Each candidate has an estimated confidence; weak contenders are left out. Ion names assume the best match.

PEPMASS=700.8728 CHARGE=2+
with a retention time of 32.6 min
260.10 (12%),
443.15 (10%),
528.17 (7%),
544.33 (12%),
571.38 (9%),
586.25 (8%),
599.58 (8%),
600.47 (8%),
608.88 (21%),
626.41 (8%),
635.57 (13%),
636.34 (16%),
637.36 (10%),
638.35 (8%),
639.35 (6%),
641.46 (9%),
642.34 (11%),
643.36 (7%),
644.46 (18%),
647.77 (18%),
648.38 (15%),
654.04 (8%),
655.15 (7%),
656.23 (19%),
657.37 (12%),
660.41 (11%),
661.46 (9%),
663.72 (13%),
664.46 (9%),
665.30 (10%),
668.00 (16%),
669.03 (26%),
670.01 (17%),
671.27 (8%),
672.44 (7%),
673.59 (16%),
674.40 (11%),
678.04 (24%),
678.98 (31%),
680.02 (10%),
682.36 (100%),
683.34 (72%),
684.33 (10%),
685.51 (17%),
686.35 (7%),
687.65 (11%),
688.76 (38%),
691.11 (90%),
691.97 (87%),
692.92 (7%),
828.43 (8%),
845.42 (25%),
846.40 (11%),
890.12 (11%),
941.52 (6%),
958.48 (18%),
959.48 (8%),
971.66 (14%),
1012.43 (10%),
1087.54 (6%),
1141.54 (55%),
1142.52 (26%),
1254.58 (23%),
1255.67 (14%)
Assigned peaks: 260.10: y2, 845.42: y7, 958.48: y8, 1087.54: y9, 544.33: y9++, 608.88: y10++, 644.46: y11++, 443.15: b4, 1012.43: b9, 1141.54: b10, 571.38: b10++, 1254.58: b11, 828.43: y7-NH3, 941.52: y8-NH3, 528.17: a5, 846.40: y7 M+1, 959.48: y8 M+1, 1142.52: b10 M+1, 1255.67: b11 M+1
Rank 1: IAEELGNREEIK (very high)
Mods: none
Elemental formula: C59H101N17O22
Calculated monoisotopic mass: 1399.7307 Da
Protein match: Cell wall protein cwp22 (cwp22, Q183E7)
Protein positions: 457-468
Species: Clostridioides difficile

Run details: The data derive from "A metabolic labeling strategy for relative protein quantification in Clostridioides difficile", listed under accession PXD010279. Sample origin: Clostridioides difficile 630. Experimental condition: strain: 630Δerm; material: cells; extract: cytosolic protein fraction; medium: brain heart infusion (BHI) complex medium; time: early stationary phase; internal standard: 15N-labelled cells grown on 15N-CDCM. Proteolytic enzyme: trypsin. The mass spectrometer used was LTQ Orbitrap Velos, with CID as the fragmentation method. Fragments were measured at unit resolution, so match them within 0.5 m/z.